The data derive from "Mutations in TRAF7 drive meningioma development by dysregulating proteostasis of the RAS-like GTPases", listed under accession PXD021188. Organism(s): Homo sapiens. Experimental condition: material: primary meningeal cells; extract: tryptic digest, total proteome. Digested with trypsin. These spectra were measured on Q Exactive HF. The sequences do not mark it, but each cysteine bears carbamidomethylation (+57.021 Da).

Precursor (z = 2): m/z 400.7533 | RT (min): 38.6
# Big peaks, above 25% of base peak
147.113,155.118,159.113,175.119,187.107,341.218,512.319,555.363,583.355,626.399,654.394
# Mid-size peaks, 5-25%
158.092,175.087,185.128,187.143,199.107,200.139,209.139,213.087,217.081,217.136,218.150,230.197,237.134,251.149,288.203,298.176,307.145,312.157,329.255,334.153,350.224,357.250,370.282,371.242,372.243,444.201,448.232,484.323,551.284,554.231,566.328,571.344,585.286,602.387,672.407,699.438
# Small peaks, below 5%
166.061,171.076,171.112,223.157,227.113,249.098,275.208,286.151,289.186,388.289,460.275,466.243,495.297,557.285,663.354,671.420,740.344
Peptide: RELLAAK, moderate; alternatively RILEAAK, very low
Explained peaks, taking the likeliest candidate: b5 (583.355), y1 (147.113), a6 (626.399), b4 (512.319), b6 (654.394), a5 (555.363), y2 (218.150), a4 (484.323), y2-H2O (200.139), b5-NH3 (566.328), a3 (371.242), b2 (286.151), y3 (289.186), b4-NH3 (495.297)